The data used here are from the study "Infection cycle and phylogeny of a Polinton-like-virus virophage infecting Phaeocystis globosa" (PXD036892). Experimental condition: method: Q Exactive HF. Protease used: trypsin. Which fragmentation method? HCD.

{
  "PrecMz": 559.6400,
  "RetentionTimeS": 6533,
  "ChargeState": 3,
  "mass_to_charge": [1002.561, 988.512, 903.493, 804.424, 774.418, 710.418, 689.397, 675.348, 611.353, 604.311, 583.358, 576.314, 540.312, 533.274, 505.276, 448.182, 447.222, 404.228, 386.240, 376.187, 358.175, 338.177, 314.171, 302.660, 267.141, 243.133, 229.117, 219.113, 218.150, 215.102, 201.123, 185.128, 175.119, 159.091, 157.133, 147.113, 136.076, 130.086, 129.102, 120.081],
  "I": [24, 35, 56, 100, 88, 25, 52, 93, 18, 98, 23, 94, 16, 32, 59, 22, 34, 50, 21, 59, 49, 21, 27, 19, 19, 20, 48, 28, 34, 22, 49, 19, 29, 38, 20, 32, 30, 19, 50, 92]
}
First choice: KVAAM(+31.99)AAVVDLATWAK [80%]
Fragment assignments: {"y1-H2O": 129.102, "y1-NH3": 130.086, "y1": 147.113, "LA-CO internal": 157.133, "imm W": 159.091, "LA internal": 185.128, "y2-NH3": 201.123, "VD internal": 215.102, "y2": 218.150, "DL internal": 229.117, "b5(2+)": 267.141, "b6(2+)": 302.660, "VVD internal": 314.171, "b7(2+)": 338.177, "y3": 404.228, "y4": 505.276, "b5": 533.274, "y5": 576.314, "b6": 604.311, "b7": 675.348, "y6": 689.397, "b8": 774.418, "y7": 804.424, "y8": 903.493, "b10": 988.512, "y9": 1002.561}